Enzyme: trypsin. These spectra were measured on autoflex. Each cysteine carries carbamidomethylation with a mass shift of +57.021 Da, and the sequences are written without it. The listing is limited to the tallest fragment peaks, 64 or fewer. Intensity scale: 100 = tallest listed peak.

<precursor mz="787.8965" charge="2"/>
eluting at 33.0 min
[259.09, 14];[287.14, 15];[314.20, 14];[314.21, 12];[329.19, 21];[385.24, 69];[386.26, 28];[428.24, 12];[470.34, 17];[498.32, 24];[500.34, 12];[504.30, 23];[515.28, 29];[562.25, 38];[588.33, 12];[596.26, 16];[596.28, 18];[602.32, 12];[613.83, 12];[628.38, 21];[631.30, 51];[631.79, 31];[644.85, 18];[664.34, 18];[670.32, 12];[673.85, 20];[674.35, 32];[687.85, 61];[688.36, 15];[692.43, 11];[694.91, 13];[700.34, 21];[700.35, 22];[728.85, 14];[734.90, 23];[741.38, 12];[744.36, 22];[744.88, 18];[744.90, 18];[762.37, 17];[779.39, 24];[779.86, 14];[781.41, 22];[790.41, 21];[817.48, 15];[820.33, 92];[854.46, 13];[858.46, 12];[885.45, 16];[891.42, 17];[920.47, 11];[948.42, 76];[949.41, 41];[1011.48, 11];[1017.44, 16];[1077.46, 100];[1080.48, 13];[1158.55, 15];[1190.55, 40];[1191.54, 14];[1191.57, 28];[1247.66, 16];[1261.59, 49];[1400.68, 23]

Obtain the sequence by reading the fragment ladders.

Precursor m/z = 787.8965, charge = 2+, neutral mass = 1573.778 Da.

y ions: C-terminus first, starting mass water plus a proton (19.018):
y ion 562.25: +543.23 = a stretch that the mass alone does not identify
y ion 820.33: +258.08 = maybe E + E
y ion 948.42: +128.09 = K
y ion 1077.46: +129.04 = E
y ion 1190.55: +113.09 = L/I
y ion 1261.59: +71.04 = A
Gap between the last y ion and the whole peptide (MH+): 313.20 = a stretch that the mass alone does not identify

b ions read from the N-terminal end; the starting point is a proton (1.007):
b ion 314.21: +313.20 = a stretch that the mass alone does not identify
b ion 385.24: +71.03 = A
b ion 498.32: +113.08 = L/I
b ion 1400.68: +902.36 = a stretch that the mass alone does not identify
The last b ion falls 156.10 short of MH+ minus water, which corresponds to R

Joining the ladders at b 1400.68 and y 562.25: 387.14 = a stretch that the mass alone does not identify

From these steps alone: <313.20>ALEK<258.08><387.14>R. L is written for L/I.

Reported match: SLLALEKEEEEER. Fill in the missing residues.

313.20 Da is SLL, whose residues add up to 313.200.
258.08 Da is EE, whose residues add up to 258.085.
387.14 Da is EEE, whose residues add up to 387.128.
The peptide's calculated mass is 1573.784 Da.

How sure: 0.99
Matched peaks:
| m/z | ion |
|---|---|
| 1077.46 | y8 |
| 820.33 | y6 |
| 948.42 | y7 |
| 385.24 | b4 |
| 687.85 | y11^2 |
| 631.30 | y10^2 |
| 1261.59 | y10 |
| 1190.55 | y9 |
| 562.25 | y4 |
| 779.39 | p-NH3^2 |
| 498.32 | b5 |
| 1400.68 | b12 |
| 287.14 | y2-NH3 |
| 259.09 | internal-EE |
| 314.21 | b3 |